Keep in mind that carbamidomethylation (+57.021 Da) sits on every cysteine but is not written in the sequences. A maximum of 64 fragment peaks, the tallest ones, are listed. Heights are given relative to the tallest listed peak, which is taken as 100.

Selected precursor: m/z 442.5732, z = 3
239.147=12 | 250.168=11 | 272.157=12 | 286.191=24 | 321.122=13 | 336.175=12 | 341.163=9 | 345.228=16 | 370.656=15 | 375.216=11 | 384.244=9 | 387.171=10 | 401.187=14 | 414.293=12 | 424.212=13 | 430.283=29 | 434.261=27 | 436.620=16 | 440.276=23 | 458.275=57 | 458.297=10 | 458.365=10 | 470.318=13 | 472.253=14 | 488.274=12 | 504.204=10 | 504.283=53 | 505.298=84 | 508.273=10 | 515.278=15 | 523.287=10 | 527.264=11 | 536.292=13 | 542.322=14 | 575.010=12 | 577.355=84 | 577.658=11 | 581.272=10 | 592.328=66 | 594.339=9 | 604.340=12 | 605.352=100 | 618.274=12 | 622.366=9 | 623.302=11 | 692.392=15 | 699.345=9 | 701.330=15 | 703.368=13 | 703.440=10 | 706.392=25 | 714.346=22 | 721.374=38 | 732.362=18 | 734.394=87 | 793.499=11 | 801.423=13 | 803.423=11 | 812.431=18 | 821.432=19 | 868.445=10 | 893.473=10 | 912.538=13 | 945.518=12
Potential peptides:
1. TRLSFESAMKR | secure
Modified residues: none
Formula: C56H96N18O17S
Bonds covered: 5 of 10
Neutral mass: 1324.698 Da
Stretches of unproven order: T1-S4, M9-R11
Fragment ions:
239.147=12 (unassigned) | 250.168=11 (unassigned) | 272.157=12 (unassigned) | 286.191=24 (y2-NH3) | 321.122=13 (unassigned) | 336.175=12 (unassigned) | 341.163=9 (unassigned) | 345.228=16 (unassigned) | 370.656=15 (unassigned) | 375.216=11 (unassigned) | 384.244=9 (unassigned) | 387.171=10 (unassigned) | 401.187=14 (unassigned) | 414.293=12 (unassigned) | 424.212=13 (unassigned) | 430.283=29 (a4) | 434.261=27 (y3) | 436.620=16 (unassigned) | 440.276=23 (unassigned) | 458.275=57 (b4) | 458.297=10 (unassigned) | 458.365=10 (unassigned) | 470.318=13 (unassigned) | 472.253=14 (unassigned) | 488.274=12 (y4-NH3) | 504.204=10 (unassigned) | 504.283=53 (unassigned) | 505.298=84 (y4) | 508.273=10 (unassigned) | 515.278=15 (unassigned) | 523.287=10 (unassigned) | 527.264=11 (unassigned) | 536.292=13 (unassigned) | 542.322=14 (unassigned) | 575.010=12 (unassigned) | 577.355=84 (a5) | 577.658=11 (unassigned) | 581.272=10 (unassigned) | 592.328=66 (y5) | 594.339=9 (unassigned) | 604.340=12 (unassigned) | 605.352=100 (b5) | 618.274=12 (unassigned) | 622.366=9 (unassigned) | 623.302=11 (unassigned) | 692.392=15 (unassigned) | 699.345=9 (unassigned) | 701.330=15 (unassigned) | 703.368=13 (y6-H2O) | 703.440=10 (unassigned) | 706.392=25 (unassigned) | 714.346=22 (unassigned) | 721.374=38 (y6) | 732.362=18 (unassigned) | 734.394=87 (b6) | 793.499=11 (unassigned) | 801.423=13 (unassigned) | 803.423=11 (b7-H2O) | 812.431=18 (unassigned) | 821.432=19 (b7) | 868.445=10 (y7) | 893.473=10 (unassigned) | 912.538=13 (unassigned) | 945.518=12 (unassigned)

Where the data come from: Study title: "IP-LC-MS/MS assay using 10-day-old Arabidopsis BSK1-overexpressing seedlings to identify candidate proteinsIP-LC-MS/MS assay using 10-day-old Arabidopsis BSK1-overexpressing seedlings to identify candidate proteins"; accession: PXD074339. Material from Arabidopsis thaliana was analysed. Conditions of this sample: material: seedlings; time: 10 days; extract: anti-GFP immunoprecipitation. Cleavage enzyme: trypsin. Instrument = timsTOF Pro; fragmentation = CID.